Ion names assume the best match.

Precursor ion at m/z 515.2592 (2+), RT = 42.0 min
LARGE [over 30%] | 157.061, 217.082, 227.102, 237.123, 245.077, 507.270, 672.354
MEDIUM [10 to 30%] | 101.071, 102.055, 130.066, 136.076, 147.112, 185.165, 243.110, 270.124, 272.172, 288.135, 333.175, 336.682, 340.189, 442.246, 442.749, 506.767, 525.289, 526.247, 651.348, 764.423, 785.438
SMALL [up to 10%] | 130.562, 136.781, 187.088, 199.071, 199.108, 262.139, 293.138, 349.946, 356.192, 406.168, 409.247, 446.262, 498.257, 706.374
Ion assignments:
147.112: y1 +K
262.139: y2 +D
333.175: y3 +A
446.262: y4 +L
672.354: y6 +PE
336.682: y6(2+)
785.438: y7 +L
245.077: b2 +DE
217.082: a2
340.189: internal-ELP
526.247: internal-PELAD
102.055: E immonium
Best hit: DELPELADK
How sure: 99%
Other possibilities: -
Modified residues: none; Chemical formula: C44H72N10O18; Monoisotopic mass: 1028.5026 Da; Error: +1.2 ppm; Backbone bonds with an ion: 6 of 8; Organism: Bacillus amyloliquefaciens; Precursor neutral mass: 1028.504 Da; Stretches of unproven order: D1-E2, P4-E5

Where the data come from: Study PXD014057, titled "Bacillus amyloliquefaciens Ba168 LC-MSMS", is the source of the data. Sample origin: Bacillus amyloliquefaciens. The sample: strain: Ba168 (CGMCC 6462); material: culture supernatant proteins; medium: inorganic nitrogen medium (glucose, ammonium sulfate); time: 72 h; extract: ammonium sulfate precipitate, tryptic digest. Enzyme: trypsin. Measurements were performed with Q Exactive as the instrument.